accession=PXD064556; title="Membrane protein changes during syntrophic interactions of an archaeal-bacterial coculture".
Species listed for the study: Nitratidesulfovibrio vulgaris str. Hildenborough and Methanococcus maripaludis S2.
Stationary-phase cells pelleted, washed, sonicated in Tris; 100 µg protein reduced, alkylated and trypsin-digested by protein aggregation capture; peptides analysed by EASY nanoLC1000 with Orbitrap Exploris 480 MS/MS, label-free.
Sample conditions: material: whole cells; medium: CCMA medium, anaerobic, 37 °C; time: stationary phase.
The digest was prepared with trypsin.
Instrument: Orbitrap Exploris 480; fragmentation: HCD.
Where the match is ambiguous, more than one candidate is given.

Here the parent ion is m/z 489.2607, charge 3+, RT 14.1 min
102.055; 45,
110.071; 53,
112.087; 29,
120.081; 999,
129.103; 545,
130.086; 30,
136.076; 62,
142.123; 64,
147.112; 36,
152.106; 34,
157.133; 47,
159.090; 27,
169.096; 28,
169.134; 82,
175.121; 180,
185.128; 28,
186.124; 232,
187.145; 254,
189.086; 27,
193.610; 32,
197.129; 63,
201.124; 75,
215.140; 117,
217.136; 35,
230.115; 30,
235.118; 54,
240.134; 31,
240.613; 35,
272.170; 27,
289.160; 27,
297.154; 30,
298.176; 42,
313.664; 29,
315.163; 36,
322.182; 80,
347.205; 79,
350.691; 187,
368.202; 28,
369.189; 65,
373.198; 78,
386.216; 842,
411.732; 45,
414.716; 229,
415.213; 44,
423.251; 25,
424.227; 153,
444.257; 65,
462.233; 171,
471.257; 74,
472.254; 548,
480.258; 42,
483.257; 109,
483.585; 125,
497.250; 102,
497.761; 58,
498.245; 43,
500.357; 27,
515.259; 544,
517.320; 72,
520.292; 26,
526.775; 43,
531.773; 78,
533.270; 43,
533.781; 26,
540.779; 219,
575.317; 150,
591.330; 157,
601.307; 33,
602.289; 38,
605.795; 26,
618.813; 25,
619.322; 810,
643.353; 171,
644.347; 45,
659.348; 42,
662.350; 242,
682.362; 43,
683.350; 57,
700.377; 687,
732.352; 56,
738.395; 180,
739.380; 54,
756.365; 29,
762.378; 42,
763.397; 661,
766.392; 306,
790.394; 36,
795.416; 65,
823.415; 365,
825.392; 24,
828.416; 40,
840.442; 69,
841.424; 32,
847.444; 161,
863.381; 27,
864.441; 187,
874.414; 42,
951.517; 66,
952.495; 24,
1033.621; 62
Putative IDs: {"RVSEFFGKEPNR": 0.99}
Modified residues: none; Molecular formula: C65H100N20O19; Monoisotopic mass: 1464.7474 Da; Bond coverage: 9 of 11; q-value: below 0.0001
Explained peaks: y1 175.121 | y2 289.160 | y3 386.216 | y3++ 193.610 | y4 515.259 | y5 643.353 | y5++ 322.182 | y6 700.377 | y6++ 350.691 | y7 847.444 | y7++ 424.227 | y8++ 497.761 | y10++ 605.795 | b4 472.254 | b5 619.322 | b6 766.392 | b7 823.415 | b8 951.517 | b9++ 540.779 | y3-NH3 369.189 | y4-H2O 497.250 | y5-NH3++ 313.664 | y6-H2O 682.362 | y6-NH3 683.350 | b5-H2O 601.307 | b9-H2O++ 531.773 | a4 444.257 | a5 591.330 | a6 738.395 | a7 795.416 | precursor-H2O+++ 483.257 | precursor-NH3+++ 483.585 | internal GK 186.124 | E immonium 102.055 | R-NH3 immonium 112.087 | F immonium 120.081